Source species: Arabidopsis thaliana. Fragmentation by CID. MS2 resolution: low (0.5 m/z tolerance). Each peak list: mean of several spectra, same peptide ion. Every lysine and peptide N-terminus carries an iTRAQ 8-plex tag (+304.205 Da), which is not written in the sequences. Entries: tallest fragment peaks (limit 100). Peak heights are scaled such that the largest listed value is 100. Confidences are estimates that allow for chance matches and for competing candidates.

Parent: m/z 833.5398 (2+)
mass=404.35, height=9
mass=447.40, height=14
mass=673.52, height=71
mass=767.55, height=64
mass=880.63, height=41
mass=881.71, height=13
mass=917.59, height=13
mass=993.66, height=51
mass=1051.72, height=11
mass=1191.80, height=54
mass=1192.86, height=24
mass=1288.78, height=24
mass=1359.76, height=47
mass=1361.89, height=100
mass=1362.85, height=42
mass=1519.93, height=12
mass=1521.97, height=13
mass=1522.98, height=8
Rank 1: GIVVLITSQK
Confidence: 90%
Other contenders: nothing close
Bonds covered: 4 of 9; From protein: UPF0603 protein At1g54780, chloroplastic (At1g54780, Q9ZVL6); Organism: Arabidopsis thaliana
Assigned peaks: b4 = 673.52, y4 = 767.55, y8 = 1191.80, y6 = 993.66, y5 = 880.63, y8 M+1 = 1192.86, a2 = 447.40